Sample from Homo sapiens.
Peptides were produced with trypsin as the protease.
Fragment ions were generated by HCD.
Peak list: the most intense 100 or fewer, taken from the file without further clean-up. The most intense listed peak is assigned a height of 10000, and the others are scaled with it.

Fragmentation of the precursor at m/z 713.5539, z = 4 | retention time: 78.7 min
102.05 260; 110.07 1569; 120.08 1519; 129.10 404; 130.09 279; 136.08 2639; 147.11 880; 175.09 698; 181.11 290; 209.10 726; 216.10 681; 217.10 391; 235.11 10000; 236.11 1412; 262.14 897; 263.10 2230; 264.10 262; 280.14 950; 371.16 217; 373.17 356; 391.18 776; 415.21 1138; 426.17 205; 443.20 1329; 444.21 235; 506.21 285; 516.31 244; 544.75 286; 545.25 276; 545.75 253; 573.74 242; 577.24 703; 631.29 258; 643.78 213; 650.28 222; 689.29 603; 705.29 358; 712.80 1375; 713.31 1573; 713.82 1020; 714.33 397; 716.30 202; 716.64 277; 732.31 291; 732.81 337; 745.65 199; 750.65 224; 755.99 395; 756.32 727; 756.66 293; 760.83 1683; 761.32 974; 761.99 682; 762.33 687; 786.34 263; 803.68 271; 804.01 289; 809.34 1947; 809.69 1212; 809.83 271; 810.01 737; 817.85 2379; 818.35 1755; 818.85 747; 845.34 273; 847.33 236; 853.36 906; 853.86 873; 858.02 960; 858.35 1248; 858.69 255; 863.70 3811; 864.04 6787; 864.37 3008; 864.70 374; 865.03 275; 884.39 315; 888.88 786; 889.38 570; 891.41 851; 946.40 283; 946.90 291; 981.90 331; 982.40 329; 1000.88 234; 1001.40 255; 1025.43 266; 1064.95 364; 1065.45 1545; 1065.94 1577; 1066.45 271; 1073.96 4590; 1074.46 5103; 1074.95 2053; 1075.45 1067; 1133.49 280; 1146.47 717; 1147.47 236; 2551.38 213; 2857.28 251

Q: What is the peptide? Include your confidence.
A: DFYAAHPSADAANGSNEDRGEVADEDK (prob. 99%)

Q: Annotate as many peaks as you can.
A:
102.05: E immonium
110.07: H immonium
120.08: F immonium
129.10: y1-18
130.09: y1-17
136.08: Y immonium
147.11: y1
181.11: internal AH-28
209.10: internal AH
235.11: a2
236.11: a2 13C
262.14: y2
263.10: b2
264.10: b2 13C
280.14: internal AAH
371.16: internal PSAD
373.17: y3-18
391.18: y3
426.17: b3
443.20: internal YAAH
444.21: internal YAAH 13C
506.21: y4
573.74: b11^2
577.24: y5
705.29: b6
716.30: y21^3
716.64: y21^3 13C
732.31: y13^2
732.81: y13^2 13C
760.83: y14^2
761.32: y14^2 13C
761.99: y22^3
762.33: y22^3 13C
786.34: b16-18^2
809.34: y24^3
817.85: y15^2
818.35: y15^2 13C
818.85: y15^2 13C2
845.34: y8-17
853.36: y16^2
853.86: y16^2 13C
863.70: y25^3
864.04: b25^3
864.37: b25^3 13C
864.70: b25^3 13C2
888.88: y17^2
889.38: y17^2 13C
946.40: y18^2
946.90: y18^2 13C
981.90: y19^2
982.40: y19^2 13C
1025.43: y20^2
1064.95: y21-18^2
1065.45: y21-17^2
1073.96: y21^2
1074.46: y21^2 13C
1074.95: y21^2 13C2
1075.45: y21^2 13C3
1133.49: y10
1146.47: b11
1147.47: b11 13C

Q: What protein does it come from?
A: Polycomb complex protein BMI-1 (BMI1, P35226), residues 96 to 122.